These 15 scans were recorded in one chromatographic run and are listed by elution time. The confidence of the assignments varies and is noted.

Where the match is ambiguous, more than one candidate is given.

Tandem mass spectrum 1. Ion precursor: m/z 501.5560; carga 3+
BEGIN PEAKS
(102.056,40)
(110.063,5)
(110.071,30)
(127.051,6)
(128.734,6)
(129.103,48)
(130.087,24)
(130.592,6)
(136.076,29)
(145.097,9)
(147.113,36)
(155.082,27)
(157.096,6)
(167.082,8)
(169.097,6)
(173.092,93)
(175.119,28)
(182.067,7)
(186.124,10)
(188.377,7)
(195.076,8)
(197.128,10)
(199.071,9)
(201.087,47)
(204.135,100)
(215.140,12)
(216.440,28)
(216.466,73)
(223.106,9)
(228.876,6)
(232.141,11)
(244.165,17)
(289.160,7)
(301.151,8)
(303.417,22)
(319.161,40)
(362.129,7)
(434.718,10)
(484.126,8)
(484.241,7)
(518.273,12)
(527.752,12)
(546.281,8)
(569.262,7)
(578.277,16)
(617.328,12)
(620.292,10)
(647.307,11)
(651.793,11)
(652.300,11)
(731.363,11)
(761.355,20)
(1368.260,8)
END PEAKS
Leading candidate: AEM(+15.99)TGEHNANLN(+0.98)GK (99%)
Identified fragments:
ion	m/z
Imm-E	102.056
Imm-H	110.071
y(1)-H2O	129.103
y(1)-NH3	130.087
y(1)	147.113
a(2)	173.092
y(2)-H2O	186.124
b(2)	201.087
y(2)	204.135
y(3)-H2O	301.151
y(3)	319.161
y(8)(2+)	434.718
y(10)(2+)	527.752
y(5)	546.281
y(11)-H2O(2+)	569.262
y(11)(2+)	578.277
y(6)	617.328
y(12)(2+)	651.793
y(12)(2+) 13C	652.300
y(7)	731.363

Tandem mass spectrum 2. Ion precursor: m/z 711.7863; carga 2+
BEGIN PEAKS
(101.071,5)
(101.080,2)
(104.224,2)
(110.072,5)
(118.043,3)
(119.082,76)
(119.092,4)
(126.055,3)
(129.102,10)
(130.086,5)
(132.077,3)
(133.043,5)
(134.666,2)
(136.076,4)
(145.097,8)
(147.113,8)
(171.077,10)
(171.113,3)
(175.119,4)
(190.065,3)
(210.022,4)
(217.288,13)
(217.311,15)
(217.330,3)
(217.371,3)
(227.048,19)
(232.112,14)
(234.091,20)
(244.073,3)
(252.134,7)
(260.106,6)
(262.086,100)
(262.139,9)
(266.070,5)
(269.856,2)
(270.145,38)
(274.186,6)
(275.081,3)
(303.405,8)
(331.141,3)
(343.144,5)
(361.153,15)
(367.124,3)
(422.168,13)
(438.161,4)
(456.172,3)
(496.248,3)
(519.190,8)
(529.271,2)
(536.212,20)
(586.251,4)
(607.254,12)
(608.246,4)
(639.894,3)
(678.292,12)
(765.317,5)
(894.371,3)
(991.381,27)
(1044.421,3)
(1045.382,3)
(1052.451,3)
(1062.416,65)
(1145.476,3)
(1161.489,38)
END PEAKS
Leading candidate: TC(+57.02)VAD(-18.01)ESAANC(+57.02)DK (85%)
Identified fragments:
ion	m/z
y(1)-H2O	129.102
y(1)-NH3	130.086
Imm-C(cam)	133.043
y(1)	147.113
internal-VA	171.113
internal-C(+57.02)V-CO	232.112
a(2)	234.091
b(2)-H2O	244.073
internal-C(+57.02)V	260.106
b(2)	262.086
y(2)	262.139
internal-NC(+57.02)	275.081
internal-C(+57.02)VA	331.141
b(3)-H2O	343.144
b(3)	361.153
y(3)	422.168
y(4)-NH3	519.190
y(4)	536.212
y(5)	607.254
y(6)	678.292
y(7)	765.317
y(8)	894.371
y(9)	991.381
y(10)-NH3	1045.382
y(10)	1062.416
y(11)	1161.489

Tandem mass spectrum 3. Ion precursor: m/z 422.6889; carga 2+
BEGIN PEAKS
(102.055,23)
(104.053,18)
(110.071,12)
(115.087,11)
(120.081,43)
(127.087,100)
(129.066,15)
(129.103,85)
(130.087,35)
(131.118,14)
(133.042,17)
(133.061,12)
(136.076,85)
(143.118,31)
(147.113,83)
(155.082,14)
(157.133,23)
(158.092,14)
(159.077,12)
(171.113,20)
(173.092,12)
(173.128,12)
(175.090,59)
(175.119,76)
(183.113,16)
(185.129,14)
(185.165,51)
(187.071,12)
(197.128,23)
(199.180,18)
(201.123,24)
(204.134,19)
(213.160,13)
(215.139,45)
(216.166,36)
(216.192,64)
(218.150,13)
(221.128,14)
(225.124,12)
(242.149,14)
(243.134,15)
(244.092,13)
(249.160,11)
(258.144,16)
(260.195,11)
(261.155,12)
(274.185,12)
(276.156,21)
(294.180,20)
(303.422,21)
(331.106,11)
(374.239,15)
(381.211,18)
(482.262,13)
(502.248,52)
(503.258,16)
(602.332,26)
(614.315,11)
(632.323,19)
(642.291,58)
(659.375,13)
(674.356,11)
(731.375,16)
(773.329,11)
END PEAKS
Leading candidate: AMC(+57.02)TSFK (99%)
Identified fragments:
ion	m/z
Imm-M	104.053
Imm-F	120.081
y(1)-H2O	129.103
y(1)-NH3	130.087
Imm-C(cam)	133.042
y(1)	147.113
a(2)	175.090
y(2)	294.180
y(3)	381.211
y(4)	482.262
y(5)	642.291
y(6)	773.329

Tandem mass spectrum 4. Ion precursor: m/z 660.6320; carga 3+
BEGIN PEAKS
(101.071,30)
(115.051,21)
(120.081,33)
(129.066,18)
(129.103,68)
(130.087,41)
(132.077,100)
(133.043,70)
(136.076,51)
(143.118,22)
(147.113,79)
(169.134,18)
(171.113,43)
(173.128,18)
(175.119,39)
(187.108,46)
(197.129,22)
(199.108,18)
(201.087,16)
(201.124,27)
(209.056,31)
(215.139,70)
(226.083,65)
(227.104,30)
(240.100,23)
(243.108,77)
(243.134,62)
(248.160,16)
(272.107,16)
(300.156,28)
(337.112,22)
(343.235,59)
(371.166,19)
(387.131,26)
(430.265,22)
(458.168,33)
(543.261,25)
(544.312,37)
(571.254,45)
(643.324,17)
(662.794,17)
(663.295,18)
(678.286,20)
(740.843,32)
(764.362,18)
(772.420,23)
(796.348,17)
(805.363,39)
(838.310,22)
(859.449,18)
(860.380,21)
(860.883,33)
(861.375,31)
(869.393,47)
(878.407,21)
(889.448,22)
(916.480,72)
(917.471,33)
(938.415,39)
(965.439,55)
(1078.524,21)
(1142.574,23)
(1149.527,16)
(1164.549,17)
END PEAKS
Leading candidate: NQQEGVC(+57.02)PEGSIDNSPVK plus a sodium ion in place of a proton (+21.982 Da), site not determined (90%)
Identified fragments:
ion	m/z
Imm-Q	101.071
y(1)-H2O	129.103
y(1)-NH3	130.087
Imm-C(cam)	133.043
y(1)	147.113
b(2)-NH3	226.083
b(2)	243.108
y(3)	343.235
b(3)	371.166
y(4)	430.265
y(5)	544.312
y(12)(2+)	662.794
y(12)(2+) 13C	663.295
y(14)(2+)	740.843
y(7)	772.420
y(15)-H2O(2+)	796.348
y(15)(2+)	805.363
y(8)	859.449
y(16)-H2O(2+)	860.380
y(16)-NH3(2+)	860.883
y(16)(2+)	869.393
y(9)	916.480
y(11)	1164.549

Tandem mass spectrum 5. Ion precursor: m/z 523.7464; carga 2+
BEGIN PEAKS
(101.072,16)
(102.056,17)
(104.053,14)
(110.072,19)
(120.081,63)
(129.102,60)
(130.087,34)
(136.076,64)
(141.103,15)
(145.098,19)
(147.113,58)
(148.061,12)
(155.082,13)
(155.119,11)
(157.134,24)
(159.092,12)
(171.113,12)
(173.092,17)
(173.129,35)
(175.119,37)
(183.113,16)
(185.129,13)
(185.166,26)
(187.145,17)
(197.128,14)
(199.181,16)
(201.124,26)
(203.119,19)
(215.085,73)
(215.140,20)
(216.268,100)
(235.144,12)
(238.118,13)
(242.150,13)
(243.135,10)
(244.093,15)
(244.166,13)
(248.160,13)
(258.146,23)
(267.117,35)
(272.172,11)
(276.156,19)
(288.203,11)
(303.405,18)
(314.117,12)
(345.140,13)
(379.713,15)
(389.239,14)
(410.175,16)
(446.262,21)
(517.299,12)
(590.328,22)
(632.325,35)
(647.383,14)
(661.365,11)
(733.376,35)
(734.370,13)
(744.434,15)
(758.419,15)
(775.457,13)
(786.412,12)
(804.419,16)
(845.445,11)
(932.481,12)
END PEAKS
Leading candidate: C(+39.99)VATDQLEK (75%)
Identified fragments:
ion	m/z
Imm-Q	101.072
Imm-E	102.056
y(1)-H2O	129.102
y(1)-NH3	130.087
y(1)	147.113
a(2)	215.085
y(2)-H2O	258.146
y(2)	276.156
b(3)	314.117
internal-TDQ	345.140
y(3)	389.239
y(4)	517.299
y(5)	632.325
y(6)	733.376
y(7)-H2O	786.412
y(7)	804.419

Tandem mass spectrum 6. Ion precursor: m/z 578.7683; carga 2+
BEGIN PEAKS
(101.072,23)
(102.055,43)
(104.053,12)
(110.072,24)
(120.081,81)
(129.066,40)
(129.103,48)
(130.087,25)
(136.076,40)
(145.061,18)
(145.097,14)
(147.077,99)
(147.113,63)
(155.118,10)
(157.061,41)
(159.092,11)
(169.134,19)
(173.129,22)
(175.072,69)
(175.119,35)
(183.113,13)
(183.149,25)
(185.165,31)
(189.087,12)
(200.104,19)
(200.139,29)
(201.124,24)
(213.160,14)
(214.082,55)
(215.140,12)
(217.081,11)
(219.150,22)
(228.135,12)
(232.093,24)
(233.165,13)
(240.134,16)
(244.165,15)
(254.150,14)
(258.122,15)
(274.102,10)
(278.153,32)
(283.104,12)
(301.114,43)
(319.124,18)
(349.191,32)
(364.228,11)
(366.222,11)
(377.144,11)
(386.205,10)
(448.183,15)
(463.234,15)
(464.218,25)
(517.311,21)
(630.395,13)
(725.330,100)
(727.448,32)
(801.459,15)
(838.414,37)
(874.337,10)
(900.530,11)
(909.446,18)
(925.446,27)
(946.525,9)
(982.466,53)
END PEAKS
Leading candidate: SSGSLFN(+0.98)NAMK (50%) / SSGSLFNN(+0.98)AMK (50%)
Positional isomers that this scan does not fully resolve.
Identified fragments (top candidate):
ion	m/z
Imm-M	104.053
Imm-F	120.081
y(1)-H2O	129.103
y(1)-NH3	130.087
internal-SG	145.061
a(2)	147.077
y(1)	147.113
b(2)-H2O	157.061
internal-SL-CO	173.129
b(2)	175.072
internal-SL-H2O	183.113
internal-SL	201.124
b(3)-H2O	214.082
b(3)	232.093
y(2)	278.153
b(4)-H2O	301.114
b(4)	319.124
y(3)	349.191
internal-FN(+0.98)N	377.144
internal-FN(+0.98)NA	448.183
y(4)	463.234
y(6)	725.330
y(7)	838.414
y(8)	925.446
y(9)	982.466

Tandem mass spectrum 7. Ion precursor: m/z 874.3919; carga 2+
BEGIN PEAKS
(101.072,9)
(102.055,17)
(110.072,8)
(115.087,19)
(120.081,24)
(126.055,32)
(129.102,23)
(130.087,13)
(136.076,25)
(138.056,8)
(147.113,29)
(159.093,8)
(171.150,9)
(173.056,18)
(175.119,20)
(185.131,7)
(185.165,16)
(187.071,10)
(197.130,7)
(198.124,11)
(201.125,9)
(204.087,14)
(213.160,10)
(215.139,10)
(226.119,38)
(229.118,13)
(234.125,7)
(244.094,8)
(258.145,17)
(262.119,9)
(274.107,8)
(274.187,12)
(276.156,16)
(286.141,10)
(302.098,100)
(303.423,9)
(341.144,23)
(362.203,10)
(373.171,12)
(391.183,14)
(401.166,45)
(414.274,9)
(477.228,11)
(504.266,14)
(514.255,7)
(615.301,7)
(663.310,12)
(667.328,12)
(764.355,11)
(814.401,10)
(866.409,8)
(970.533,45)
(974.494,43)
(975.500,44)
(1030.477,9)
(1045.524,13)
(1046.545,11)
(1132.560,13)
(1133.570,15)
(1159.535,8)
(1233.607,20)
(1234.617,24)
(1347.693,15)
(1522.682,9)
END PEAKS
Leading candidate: PQDTFESEFYLDEK (99%)
Identified fragments:
ion	m/z
Imm-Q	101.072
Imm-E	102.055
Imm-F	120.081
y(1)-H2O	129.102
y(1)-NH3	130.087
Imm-Y	136.076
y(1)	147.113
a(2)	198.124
b(2)	226.119
y(2)-H2O	258.145
y(2)	276.156
b(3)	341.144
y(3)-H2O	373.171
y(3)	391.183
y(4)	504.266
y(5)	667.328
y(6)	814.401
y(8)	1030.477
y(12)	1522.682

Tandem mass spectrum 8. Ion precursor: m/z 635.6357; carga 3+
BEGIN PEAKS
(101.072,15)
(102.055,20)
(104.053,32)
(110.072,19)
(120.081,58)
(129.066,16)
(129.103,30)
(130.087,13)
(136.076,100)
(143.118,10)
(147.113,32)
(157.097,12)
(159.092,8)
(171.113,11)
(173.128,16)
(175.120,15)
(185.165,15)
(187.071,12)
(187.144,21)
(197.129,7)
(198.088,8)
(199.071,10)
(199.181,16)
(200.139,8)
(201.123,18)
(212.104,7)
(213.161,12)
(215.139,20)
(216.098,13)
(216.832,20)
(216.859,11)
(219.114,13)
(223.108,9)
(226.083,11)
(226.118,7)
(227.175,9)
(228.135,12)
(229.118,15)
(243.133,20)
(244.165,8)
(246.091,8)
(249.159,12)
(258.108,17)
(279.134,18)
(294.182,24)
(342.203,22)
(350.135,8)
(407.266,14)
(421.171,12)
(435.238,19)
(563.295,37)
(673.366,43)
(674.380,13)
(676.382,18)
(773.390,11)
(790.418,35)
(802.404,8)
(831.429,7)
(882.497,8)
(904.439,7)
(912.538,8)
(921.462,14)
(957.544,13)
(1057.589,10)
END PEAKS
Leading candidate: AGEYIEASYMNLQRPY (99%)
Identified fragments:
ion	m/z
a(2)	101.072
Imm-E	102.055
Imm-M	104.053
b(2)	129.066
Imm-Y	136.076
b(3)	258.108
y(2)	279.134
internal-GEY	350.135
b(4)	421.171
y(3)	435.238
y(4)	563.295
y(5)	676.382
y(6)-NH3	773.390
y(6)	790.418
y(7)-NH3	904.439
y(7)	921.462

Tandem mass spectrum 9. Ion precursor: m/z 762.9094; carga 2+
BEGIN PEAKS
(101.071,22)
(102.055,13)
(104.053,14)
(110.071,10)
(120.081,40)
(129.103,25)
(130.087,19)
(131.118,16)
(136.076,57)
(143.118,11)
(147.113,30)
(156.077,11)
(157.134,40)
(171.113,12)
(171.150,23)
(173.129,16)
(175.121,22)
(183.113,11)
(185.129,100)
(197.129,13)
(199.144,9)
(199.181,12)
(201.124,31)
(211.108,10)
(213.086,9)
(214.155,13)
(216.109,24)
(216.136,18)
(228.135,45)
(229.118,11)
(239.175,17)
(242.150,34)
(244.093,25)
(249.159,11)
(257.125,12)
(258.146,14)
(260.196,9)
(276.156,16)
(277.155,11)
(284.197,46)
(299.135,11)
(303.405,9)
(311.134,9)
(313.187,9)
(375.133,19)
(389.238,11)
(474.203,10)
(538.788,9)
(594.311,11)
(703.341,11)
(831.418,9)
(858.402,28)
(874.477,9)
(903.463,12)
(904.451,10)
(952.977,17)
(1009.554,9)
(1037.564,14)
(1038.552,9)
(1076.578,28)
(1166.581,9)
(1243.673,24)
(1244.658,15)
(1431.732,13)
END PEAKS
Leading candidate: TVFTELQLM(+15.99)GLEK (20%) / LQQALLPVVDYEH (10%)
The fragments do not clearly separate these candidates.
Identified fragments (top candidate):
ion	m/z
Imm-Q	101.071
Imm-E	102.055
Imm-M	104.053
Imm-F	120.081
y(1)-H2O	129.103
y(1)-NH3	130.087
y(1)	147.113
a(2)	173.129
b(2)-H2O	183.113
b(2)	201.124
y(2)-H2O	258.146
y(2)	276.156
y(3)	389.238
y(9)(2+)	538.788
y(9)	1076.578

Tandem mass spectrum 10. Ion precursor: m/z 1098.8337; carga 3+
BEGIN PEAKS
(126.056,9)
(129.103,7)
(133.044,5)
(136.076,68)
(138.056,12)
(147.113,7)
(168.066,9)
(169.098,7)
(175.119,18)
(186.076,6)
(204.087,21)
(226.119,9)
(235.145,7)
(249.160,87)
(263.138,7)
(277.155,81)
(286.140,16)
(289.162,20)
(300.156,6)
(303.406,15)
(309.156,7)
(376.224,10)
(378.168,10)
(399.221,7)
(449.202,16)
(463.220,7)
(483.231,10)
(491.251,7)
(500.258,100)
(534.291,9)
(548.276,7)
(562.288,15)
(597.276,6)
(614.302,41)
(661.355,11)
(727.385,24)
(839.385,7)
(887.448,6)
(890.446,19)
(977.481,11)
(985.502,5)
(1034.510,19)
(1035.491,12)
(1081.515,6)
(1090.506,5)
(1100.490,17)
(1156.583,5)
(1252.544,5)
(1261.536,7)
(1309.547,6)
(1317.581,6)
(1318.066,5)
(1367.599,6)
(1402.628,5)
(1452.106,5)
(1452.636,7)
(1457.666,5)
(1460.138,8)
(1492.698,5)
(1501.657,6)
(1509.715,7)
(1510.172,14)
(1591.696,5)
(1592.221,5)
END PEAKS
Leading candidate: IYVDAVINHMCGNAVSAGTSSTCGSYFNP(+15.99)GSR (45%) / IYVDAVINHM(+15.99)CGNAVSAGTSSTCGSYFNPGSR (15%)
Positional isomers that this scan does not fully resolve.
Identified fragments (top candidate):
ion	m/z
Imm-Y	136.076
y(1)	175.119
a(2)	249.160
b(2)	277.155
internal-VDA	286.140
b(3)	376.224
internal-YVD	378.168
internal-YVDA	449.202
y(8)-H2O(2+)	463.220
b(4)	491.251
a(5)	534.291
b(5)	562.288
b(6)	661.355
b(10)	1156.583
y(28)(2+)	1402.628
y(29)(2+)	1460.138

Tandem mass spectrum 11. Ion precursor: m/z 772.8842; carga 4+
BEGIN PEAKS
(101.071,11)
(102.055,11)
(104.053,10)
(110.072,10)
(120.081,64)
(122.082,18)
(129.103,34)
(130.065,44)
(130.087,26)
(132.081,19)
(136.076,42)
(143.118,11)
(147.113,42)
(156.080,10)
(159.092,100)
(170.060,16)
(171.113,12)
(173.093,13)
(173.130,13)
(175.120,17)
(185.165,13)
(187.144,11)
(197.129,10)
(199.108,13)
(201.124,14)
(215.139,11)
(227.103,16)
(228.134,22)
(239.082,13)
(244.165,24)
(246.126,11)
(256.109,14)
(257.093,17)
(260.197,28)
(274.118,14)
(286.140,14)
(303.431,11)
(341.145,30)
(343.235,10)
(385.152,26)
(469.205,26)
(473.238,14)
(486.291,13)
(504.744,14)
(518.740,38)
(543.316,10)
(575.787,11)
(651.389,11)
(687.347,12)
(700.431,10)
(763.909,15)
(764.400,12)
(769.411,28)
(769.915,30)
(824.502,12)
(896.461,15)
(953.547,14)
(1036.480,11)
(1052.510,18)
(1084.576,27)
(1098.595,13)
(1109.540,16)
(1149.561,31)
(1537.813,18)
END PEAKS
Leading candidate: WSEPPTC(+57.02)LHAC(+57.02)VIPENIMESHNIILK (90%)
Identified fragments:
ion	m/z
Imm-E	102.055
Imm-M	104.053
Imm-H	110.072
y(1)-H2O	129.103
y(1)-NH3	130.087
y(1)	147.113
Imm-W	159.092
y(3)(2+)	187.144
a(2)	246.126
b(2)-H2O	256.109
y(2)	260.197
b(2)	274.118
internal-PEN	341.145
b(3)-H2O	385.152
y(13)(2+)	769.411
y(13)(2+) 13C	769.915
y(7)	824.502
y(8)	953.547
y(9)	1084.576
y(13)	1537.813

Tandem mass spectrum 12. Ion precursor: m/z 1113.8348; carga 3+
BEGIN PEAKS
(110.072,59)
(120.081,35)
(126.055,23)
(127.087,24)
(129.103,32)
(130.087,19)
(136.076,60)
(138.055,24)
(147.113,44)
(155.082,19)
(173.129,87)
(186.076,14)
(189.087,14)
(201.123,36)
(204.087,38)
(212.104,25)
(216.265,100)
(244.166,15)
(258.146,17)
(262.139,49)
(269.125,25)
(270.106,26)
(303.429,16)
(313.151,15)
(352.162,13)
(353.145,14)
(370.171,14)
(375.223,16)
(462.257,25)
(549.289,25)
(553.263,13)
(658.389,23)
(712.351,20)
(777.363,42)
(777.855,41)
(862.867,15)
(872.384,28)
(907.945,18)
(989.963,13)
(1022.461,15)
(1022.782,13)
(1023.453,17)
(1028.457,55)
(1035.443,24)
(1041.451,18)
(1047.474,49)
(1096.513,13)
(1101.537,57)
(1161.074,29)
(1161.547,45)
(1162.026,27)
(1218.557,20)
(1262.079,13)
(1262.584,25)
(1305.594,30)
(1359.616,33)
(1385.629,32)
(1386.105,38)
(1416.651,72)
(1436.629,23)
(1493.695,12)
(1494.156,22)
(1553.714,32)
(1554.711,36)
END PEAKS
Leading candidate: SLGPNTC(+57.02)SSN(+0.98)GSSLYFIHGPNLYC(+57.02)YSSIDK (35%)
Identified fragments:
ion	m/z
Imm-H	110.072
Imm-F	120.081
internal-GP-CO	127.087
y(1)-H2O	129.103
y(1)-NH3	130.087
Imm-Y	136.076
y(1)	147.113
internal-GP	155.082
a(2)	173.129
b(2)	201.123
internal-PN	212.104
b(3)	258.146
y(2)	262.139
internal-GPN	269.125
internal-PNT	313.151
internal-GPNT	370.171
y(3)	375.223
y(4)	462.257
y(5)	549.289
b(6)-NH3	553.263
y(6)	712.351
y(13)(2+)	777.363
y(7)	872.384
y(8)	1035.443
y(21)(2+)	1218.557
y(22)(2+)	1262.079
y(10)	1262.584
y(23)(2+)	1305.594
y(11)	1359.616
y(24)(2+)	1385.629
y(12)	1416.651
y(13)	1553.714
y(13) 13C	1554.711

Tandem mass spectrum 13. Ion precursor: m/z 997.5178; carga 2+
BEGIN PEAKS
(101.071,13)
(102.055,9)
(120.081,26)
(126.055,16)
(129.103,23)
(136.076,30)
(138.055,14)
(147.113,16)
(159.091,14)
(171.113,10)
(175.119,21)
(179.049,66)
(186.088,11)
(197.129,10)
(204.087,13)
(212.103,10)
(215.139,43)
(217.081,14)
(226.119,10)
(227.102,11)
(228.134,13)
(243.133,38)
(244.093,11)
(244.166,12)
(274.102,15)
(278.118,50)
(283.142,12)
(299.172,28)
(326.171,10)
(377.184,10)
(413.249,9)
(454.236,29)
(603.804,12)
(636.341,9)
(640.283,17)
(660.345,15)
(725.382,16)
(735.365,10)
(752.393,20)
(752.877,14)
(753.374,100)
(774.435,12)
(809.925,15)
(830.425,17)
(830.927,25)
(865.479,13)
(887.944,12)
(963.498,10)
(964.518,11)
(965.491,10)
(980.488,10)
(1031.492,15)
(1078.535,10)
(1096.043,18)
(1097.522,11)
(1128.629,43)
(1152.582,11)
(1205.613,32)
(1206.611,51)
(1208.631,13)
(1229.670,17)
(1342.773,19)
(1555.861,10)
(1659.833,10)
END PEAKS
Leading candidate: AVMHSNIPLDQLGQIVVC(+57.02) (99%)
Identified fragments:
ion	m/z
Imm-Q	101.071
b(2)	171.113
y(1)	179.049
y(2)	278.118
internal-QLG	299.172
internal-PLD	326.171
y(3)	377.184
b(11)(2+)	603.804
b(6)	640.283
b(12)(2+)	660.345
a(7)	725.382
b(7)-H2O	735.365
b(14)(2+)	752.877
b(7)	753.374
b(9)	963.498
b(10)	1078.535
b(11)	1206.611

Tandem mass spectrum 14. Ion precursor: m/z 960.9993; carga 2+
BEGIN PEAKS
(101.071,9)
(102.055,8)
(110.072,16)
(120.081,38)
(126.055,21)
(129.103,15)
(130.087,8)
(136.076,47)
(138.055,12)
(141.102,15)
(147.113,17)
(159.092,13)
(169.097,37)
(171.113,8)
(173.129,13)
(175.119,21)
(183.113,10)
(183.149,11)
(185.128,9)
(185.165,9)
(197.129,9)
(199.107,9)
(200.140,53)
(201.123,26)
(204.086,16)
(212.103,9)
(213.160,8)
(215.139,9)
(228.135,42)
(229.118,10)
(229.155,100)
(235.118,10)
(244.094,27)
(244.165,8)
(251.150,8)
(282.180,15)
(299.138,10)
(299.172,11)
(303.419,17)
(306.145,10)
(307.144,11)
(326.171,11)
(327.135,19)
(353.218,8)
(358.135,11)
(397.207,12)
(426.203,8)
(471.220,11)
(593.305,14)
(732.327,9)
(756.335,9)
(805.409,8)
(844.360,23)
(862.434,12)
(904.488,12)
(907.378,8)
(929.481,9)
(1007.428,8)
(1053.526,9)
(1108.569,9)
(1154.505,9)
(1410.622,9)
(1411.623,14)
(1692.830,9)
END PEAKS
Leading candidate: NINENFGPNTEIHLVPI (35%)
Identified fragments:
ion	m/z
Imm-E	102.055
Imm-H	110.072
Imm-F	120.081
a(2)	200.140
b(2)	228.135
y(2)	229.155
internal-NEN	358.135
b(4)	471.220
b(6)	732.327
b(15)	1692.830

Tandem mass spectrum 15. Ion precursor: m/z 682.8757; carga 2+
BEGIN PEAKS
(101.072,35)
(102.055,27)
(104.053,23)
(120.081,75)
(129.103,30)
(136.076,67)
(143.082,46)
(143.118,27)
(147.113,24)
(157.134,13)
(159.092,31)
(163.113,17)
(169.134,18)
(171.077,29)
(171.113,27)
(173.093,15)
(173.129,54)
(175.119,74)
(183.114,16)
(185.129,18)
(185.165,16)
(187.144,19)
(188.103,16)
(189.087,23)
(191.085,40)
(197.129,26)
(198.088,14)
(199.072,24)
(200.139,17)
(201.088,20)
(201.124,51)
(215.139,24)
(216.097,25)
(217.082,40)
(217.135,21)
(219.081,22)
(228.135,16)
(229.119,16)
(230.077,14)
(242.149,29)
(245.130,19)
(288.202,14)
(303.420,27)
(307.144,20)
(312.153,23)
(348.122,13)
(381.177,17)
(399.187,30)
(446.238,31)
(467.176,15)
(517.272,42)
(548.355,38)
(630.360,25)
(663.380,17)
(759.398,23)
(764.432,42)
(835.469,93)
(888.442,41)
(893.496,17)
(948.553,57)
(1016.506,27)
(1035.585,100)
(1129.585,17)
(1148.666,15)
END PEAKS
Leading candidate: N(+0.98)TLSLATDFIIR (95%)
Identified fragments:
ion	m/z
Imm-F	120.081
y(1)	175.119
a(2)	189.087
b(2)-H2O	199.072
b(2)	217.082
y(2)	288.202
b(3)-H2O	312.153
b(4)-H2O	399.187
y(4)	548.355
y(5)	663.380
y(6)	764.432
y(7)	835.469
y(8)	948.553
y(9)	1035.585
y(10)	1148.666

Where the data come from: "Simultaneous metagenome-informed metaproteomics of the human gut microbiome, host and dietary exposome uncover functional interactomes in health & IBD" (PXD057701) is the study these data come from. The study covers Homo sapiens and Mus musculus. Digestion was done with trypsin. Precursors were fragmented using HCD.